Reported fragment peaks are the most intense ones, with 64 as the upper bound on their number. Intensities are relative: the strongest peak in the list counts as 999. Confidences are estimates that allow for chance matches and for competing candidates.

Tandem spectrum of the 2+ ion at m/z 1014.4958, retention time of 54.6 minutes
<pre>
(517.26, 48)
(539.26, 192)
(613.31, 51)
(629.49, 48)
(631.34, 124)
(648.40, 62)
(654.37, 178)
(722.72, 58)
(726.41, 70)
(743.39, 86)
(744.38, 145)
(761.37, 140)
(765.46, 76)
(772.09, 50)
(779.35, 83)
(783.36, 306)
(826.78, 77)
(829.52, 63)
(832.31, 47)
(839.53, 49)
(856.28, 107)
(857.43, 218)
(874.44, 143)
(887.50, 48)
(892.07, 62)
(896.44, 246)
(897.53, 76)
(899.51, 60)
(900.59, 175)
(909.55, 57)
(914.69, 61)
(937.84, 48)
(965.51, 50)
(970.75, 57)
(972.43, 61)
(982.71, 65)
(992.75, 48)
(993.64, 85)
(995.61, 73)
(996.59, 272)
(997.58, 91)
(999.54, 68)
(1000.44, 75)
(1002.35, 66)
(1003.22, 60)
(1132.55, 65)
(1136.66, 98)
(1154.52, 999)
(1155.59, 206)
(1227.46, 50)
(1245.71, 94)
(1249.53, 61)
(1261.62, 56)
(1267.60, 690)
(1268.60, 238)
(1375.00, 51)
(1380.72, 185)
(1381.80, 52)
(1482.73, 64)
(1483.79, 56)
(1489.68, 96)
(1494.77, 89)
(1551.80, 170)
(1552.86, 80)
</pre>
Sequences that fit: no peptide assigned

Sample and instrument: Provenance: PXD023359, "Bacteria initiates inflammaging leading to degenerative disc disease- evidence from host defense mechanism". The origin of the sample is Homo sapiens. The proteins underwent trypsin digestion. Run on LTQ Orbitrap Velos, fragmented with CID. Fragment tolerance: 0.5 m/z.